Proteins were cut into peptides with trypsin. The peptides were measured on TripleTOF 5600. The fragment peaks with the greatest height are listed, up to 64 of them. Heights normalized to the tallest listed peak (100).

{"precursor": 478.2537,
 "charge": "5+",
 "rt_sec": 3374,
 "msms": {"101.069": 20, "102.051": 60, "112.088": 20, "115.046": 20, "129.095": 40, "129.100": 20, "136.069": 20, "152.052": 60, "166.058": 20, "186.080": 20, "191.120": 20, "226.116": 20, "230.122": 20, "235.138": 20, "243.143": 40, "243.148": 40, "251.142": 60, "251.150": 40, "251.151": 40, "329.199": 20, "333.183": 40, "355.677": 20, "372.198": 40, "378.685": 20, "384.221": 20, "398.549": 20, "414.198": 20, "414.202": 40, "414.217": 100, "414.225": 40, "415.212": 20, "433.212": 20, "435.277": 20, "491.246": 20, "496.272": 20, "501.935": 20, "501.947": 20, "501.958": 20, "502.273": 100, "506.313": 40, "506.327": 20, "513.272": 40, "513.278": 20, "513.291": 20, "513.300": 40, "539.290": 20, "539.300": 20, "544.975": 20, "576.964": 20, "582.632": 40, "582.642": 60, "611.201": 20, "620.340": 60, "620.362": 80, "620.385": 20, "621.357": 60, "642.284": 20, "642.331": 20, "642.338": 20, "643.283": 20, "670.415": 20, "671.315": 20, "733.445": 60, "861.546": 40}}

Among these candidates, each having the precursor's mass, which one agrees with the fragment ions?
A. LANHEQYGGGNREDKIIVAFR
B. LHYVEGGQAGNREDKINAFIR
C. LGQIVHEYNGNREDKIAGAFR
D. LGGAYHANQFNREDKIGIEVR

Answer B: LHYVEGGQAGNREDKINAFIR. b and y ions matched to peaks: 1 for A, 12 for B, 0 for C and 0 for D.

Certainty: very high, 99%
Marked peaks: 112.088 imm R-17, 251.151 b2, 378.685 b7^2, 414.217 b3, 435.277 y3, 501.935 y13^3, 506.313 y4, 513.278 b4, 582.642 y16^3, 620.362 y5, 642.331 b5, 733.445 y6, 861.546 y7